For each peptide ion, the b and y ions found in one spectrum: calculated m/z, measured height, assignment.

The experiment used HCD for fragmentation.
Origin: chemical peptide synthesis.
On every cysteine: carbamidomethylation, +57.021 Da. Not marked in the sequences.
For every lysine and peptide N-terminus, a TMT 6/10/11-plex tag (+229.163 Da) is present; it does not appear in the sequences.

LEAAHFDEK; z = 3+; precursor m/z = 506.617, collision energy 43
(343.254 : 17) [b1]
(376.219 : 8) [b5++]
(376.276 : 27) [y1]
(449.753 : 1) [b6++]
(452.740 : 4) [y5++]
(472.297 : 58) [b2]
(505.318 : 39) [y2]
(507.266 : 9) [b7++]
(543.334 : 99) [b3]
(614.371 : 100) [b4]
(620.345 : 38) [y3]
(751.430 : 4) [b5]
(767.414 : 30) [y4]
(904.473 : 2) [y5]
(1013.525 : 1) [b7]

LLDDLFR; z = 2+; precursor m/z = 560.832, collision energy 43
(175.119 : 65) [y1]
(322.187 : 9) [y2]
(343.254 : 27) [b1]
(435.271 : 62) [y3]
(456.338 : 12) [b2]
(550.298 : 34) [y4]
(571.365 : 30) [b3]
(665.325 : 5) [y5]
(686.392 : 100) [b4]
(778.409 : 8) [y6]
(799.476 : 13) [b5]

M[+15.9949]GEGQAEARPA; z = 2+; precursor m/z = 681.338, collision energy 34
(187.108 : 52) [y2]
(343.209 : 10) [y3]
(377.206 : 12) [b1]
(414.246 : 100) [y4]
(543.289 : 10) [y5]
(563.270 : 12) [b3]
(588.287 : 31) [b9++]
(614.326 : 33) [y6]
(636.814 : 10) [b10++]
(742.384 : 2) [y7]
(748.350 : 7) [b5]
(799.406 : 24) [y8]
(819.387 : 7) [b6]
(928.448 : 7) [y9]
(948.429 : 14) [b7]
(985.470 : 29) [y10]
(1019.467 : 2) [b8]

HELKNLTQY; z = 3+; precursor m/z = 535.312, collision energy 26
(182.081 : 27) [y1]
(248.639 : 4) [b2++]
(305.182 : 4) [b3++]
(310.140 : 17) [y2]
(367.229 : 5) [b1]
(411.187 : 9) [y3]
(483.810 : 22) [b4++]
(496.272 : 61) [b2]
(540.832 : 51) [b5++]
(554.832 : 5) [y7++]
(597.374 : 91) [b6++]
(647.898 : 100) [b7++]
(711.927 : 44) [b8++]
(995.572 : 4) [y6]